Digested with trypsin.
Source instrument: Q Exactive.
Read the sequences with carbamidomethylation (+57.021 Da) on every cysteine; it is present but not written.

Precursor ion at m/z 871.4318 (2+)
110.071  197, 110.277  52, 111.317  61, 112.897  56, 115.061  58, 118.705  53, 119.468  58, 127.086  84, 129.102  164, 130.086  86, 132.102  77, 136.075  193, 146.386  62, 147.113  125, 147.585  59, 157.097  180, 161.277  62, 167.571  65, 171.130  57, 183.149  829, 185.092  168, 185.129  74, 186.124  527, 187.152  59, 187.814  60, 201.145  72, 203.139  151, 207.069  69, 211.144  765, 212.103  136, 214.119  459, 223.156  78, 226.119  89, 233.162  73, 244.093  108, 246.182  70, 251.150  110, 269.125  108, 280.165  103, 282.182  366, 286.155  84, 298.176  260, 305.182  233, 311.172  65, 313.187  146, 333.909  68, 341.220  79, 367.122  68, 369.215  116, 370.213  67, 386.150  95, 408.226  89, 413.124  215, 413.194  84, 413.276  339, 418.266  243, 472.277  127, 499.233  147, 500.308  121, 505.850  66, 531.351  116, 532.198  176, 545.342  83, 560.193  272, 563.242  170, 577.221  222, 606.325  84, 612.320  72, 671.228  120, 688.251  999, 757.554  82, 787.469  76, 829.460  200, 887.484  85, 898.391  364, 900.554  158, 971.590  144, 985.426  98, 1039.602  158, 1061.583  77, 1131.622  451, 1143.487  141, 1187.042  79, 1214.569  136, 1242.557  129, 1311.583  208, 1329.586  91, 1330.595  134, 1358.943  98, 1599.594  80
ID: CDHFQPISTGVSPLAL
Certainty: very high, 99%
Modified residues: only the fixed ones; Calculated monoisotopic mass: 1740.8505 Da; Error: -0.8 ppm; Matched intensity: 36%; Bonds covered: 10 of 15; Specificity: one end was not made by the enzyme
Explained peaks:
132.10: y1 +L
203.14: y2 +A
413.28: y4 +PL
500.31: y5 +S
413.12: b3 +CDH
560.19: b4 +F
688.25: b5 +Q
898.39: b7 +PI
985.43: b8 +S
1143.49: b10 +TG
1242.56: b11 +V
1329.59: b12 +S
185.13: y2-H2O
671.23: b5-NH3
563.24: b10-H2O²⁺
1311.58: b12-H2O
532.20: a4
1214.57: a11
280.17: int(PIS-H2O)
282.18: int(PLA)
298.18: int(PIS)
369.22: int(SPLA)
413.19: int(HFQ)
110.07: Imm-H
1330.60: b12 13C